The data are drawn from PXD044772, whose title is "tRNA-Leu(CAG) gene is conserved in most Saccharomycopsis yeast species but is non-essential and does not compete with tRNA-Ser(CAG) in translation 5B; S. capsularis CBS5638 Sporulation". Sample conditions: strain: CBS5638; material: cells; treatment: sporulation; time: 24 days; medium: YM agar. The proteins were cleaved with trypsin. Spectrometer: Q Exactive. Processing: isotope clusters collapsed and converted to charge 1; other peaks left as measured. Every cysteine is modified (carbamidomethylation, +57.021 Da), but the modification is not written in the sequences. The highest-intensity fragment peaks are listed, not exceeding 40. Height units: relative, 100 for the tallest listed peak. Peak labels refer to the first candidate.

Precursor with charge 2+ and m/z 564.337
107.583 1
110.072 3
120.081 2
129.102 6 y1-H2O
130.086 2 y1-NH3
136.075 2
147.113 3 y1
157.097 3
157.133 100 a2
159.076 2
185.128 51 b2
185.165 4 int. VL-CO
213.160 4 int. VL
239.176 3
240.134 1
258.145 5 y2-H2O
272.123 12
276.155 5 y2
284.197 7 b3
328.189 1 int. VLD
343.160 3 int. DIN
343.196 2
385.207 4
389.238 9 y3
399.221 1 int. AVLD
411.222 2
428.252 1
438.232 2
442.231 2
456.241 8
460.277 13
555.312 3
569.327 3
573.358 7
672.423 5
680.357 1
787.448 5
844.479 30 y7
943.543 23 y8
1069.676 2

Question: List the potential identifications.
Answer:
  IAVLDINLQ[Deamidated]K (secure, 99%)